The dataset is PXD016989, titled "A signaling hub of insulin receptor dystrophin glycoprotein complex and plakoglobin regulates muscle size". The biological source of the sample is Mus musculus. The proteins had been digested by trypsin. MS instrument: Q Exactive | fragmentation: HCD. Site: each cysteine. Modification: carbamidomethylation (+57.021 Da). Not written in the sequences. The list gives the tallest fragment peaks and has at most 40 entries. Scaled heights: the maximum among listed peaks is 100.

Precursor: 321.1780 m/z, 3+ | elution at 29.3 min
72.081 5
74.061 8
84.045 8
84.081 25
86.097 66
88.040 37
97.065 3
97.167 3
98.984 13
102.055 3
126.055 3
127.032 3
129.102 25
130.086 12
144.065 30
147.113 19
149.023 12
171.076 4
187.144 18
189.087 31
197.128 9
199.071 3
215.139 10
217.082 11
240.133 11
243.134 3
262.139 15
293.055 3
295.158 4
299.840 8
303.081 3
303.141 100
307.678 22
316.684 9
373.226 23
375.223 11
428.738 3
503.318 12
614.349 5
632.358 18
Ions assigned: y1+ +K 147.113, y1++ 74.061, y2+ +D 262.139, y3+ +I 375.223, y4+ +K 503.318, y5+ +E 632.358, y5++ 316.684, y6++ +L 373.226, b2+ +DT 217.082, y1-H2O+ 129.102, y1-NH3+ 130.086, y5-H2O+ 614.349, y5-H2O++ 307.678, b2-H2O+ 199.071, a1+ 88.040, a2+ 189.087, internal-TL-CO 187.144, internal-TL-H2O 197.128, internal-TL 215.139, internal-LE 243.134, Imm-E-H2O 84.045, Imm-K-NH3 84.081, Imm-L/I 86.097, Imm-E 102.055
ID: DTLEKIDK
Reliability: 0.99
Modified residues: none
Calculated monoisotopic mass: 960.5128 Da
Share of listed intensity explained: 66%
Backbone bonds with an ion: 6 of 7
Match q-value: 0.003
Source protein: Histone-lysine N-methyltransferase Smyd1 (Smyd1, P97443)
Taxon: Mus musculus
Order taken from the database: D1-T2